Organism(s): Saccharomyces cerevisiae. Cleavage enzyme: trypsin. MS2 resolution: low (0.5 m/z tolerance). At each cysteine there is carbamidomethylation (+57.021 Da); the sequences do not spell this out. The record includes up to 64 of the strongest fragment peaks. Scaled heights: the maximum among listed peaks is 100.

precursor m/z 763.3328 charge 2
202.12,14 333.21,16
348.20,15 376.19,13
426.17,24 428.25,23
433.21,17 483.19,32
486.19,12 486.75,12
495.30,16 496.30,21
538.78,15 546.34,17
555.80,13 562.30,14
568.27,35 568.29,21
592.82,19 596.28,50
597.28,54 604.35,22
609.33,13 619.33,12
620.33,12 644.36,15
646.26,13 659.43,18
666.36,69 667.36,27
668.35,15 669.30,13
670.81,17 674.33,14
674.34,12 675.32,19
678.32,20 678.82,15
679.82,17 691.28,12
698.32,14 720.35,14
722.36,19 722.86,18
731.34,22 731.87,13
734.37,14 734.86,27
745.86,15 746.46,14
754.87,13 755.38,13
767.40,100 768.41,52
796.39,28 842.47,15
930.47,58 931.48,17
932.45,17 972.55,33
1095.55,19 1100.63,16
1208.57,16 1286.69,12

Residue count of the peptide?
The peptide is 13 residues long.

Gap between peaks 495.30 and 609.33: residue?
The gap equals 114.03 and corresponds to asparagine (N), which has a residue mass of 114.04.

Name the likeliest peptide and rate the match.
GLM(ox)DYYTGNQYGK
Estimated confidence: 99%
Runners-up: -

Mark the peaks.
767.40: y7
666.36: y6
930.47: y8
768.41: y7 iso1
596.28: b5
568.27: a5
667.36: y6 iso1
734.86: y12^2
678.32: y11^2
931.48: y8 iso1
433.21: b4
495.30: y4
1208.57: y10
842.47: b7-H2O
609.33: y5

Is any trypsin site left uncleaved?
No site was missed.

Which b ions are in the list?
b4 and b5.

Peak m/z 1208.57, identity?
m/z 1208.57 = y10; the last 10 residues (DYYTGNQYGK), charge 1+.

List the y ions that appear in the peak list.
y4, y5, y6, y7, y8, y10, y11 and y12.